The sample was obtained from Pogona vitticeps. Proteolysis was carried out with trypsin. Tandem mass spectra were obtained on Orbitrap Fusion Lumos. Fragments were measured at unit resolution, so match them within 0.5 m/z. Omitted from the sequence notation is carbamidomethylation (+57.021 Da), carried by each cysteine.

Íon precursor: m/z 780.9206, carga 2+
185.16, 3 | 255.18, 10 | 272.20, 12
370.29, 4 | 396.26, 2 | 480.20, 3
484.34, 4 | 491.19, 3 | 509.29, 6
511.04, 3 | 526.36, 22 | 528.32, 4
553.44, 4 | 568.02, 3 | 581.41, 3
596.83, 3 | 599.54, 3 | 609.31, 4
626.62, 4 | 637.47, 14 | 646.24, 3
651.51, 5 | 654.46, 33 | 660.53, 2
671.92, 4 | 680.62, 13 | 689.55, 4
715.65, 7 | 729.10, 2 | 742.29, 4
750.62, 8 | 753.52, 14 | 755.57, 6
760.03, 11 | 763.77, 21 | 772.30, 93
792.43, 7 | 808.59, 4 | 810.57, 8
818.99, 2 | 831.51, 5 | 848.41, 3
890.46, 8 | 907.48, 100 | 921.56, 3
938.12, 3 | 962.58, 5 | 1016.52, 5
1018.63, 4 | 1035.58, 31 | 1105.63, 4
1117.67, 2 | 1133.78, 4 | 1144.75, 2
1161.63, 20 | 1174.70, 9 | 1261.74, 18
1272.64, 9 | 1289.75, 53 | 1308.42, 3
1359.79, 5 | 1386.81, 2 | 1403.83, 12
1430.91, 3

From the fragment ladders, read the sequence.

The precursor appears at m/z 780.9206 with charge 2+; its neutral mass is 1559.827 Da.

From a start of water plus a proton (19.018), the y ions read from the C-terminal end:
y2 272.20: +253.18 = maybe P + R; order not shown
y4 528.32: +256.12 = perhaps K/Q + K/Q
y? 753.52: +225.20 = maybe K/Q + P; order not shown
y? 810.57: +57.05 = G
y? 907.48: +96.91 = P
y? 1035.58: +128.10 = K/Q
Last y -> MH+ (whole peptide): 525.25 = an open gap

The b ions, taken from the N-terminus, build up from a proton (1.007):
b2 185.16: +184.15 = maybe A + L/I, or P + S; order not shown
b4 370.29: +185.13 = maybe A + N, or G + K/Q; order not shown
b5 526.36: +156.07 = R
b6 654.46: +128.10 = K/Q
b8 808.59: +154.13 = maybe G + P; order not shown
b10 962.58: +153.99 = maybe G + P; order not shown
b12 1161.63: +199.05 = maybe A + K/Q; order not shown
b13 1289.75: +128.12 = K/Q
b14 1386.81: +97.06 = P
Difference between MH+ less water and the last b ion: 156.01 = R

The complement of y 528.32 lies 70.94 from b 962.58: A
The complement of y 528.32 lies 128.11 from b 1161.63: K/Q

What the steps support is {184.15}{185.13}R(K/Q)PG{153.99}A(K/Q)(K/Q)PR; they leave the rest open.

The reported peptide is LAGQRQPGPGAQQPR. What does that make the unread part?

184.15 = LA (calculated 184.121)
185.13 = GQ (calculated 185.080)
153.99 = PG (calculated 154.074)
The peptide's calculated mass is 1559.828 Da.

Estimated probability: 99%
Peak annotations: 272.20 [y2+] | 528.32 [y4+] | 753.52 [y7+] | 810.57 [y8+] | 907.48 [y9+] | 1035.58 [y10+] | 660.53 [y12++] | 185.16 [b2+] | 370.29 [b4+] | 526.36 [b5+] | 654.46 [b6+] | 808.59 [b8+] | 962.58 [b10+] | 1161.63 [b12+] | 1289.75 [b13+] | 1386.81 [b14+] | 255.18 [y2-NH3+] | 792.43 [y8-H2O+] | 890.46 [y9-NH3+] | 1018.63 [y10-NH3+] | 1174.70 [y11-NH3+] | 1359.79 [y13-NH3+] | 509.29 [b5-NH3+] | 637.47 [b6-NH3+] | 1016.52 [b11-NH3+] | 1144.75 [b12-NH3+] | 1272.64 [b13-NH3+] | 1261.74 [a13+] | 772.30 [precursor-H2O++]